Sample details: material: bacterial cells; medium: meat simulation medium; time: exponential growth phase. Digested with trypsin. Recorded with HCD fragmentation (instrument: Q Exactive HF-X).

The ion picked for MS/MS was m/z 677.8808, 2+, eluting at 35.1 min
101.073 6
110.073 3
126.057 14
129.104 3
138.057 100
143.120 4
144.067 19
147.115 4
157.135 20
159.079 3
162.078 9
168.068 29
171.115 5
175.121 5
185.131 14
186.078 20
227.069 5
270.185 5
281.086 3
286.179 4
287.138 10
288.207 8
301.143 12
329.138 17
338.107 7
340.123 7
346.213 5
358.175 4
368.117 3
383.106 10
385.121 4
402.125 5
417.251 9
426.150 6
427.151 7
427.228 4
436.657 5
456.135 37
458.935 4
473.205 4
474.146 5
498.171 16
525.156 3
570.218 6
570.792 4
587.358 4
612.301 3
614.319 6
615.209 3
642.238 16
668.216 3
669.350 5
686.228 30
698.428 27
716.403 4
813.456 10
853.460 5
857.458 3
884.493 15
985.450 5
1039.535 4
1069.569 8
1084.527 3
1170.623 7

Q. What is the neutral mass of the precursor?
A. 1353.747 Da, obtained as 2 × (m/z − 1.00728).

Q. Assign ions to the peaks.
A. {"147.115": "y1+ +K", "346.213": "y3+ +AQ", "417.251": "y4+ +A", "698.428": "y7+ +PAL", "813.456": "y8+ +D", "884.493": "y9+ +A", "1069.569": "y11+ +GQ", "1170.623": "y12+ +T", "185.131": "b2+ +AI", "286.179": "b3+ +T", "129.104": "y1-H2O+", "157.135": "a2+", "287.138": "int(TGQ)", "358.175": "int(TGQA)", "101.073": "Q immonium"}

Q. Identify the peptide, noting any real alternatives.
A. AITGQADPALAAQK 0.99

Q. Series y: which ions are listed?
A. y1, y3, y4, y7, y8, y9, y11 and y12.

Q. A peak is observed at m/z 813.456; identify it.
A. m/z: 813.456 | Ion: y8+ | Description: the last 8 residues (DPALAAQK), charge 1+

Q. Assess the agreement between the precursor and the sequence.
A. A theoretical m/z of 677.8699 puts the error at +16.1 ppm.

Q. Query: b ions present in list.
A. b2 and b3.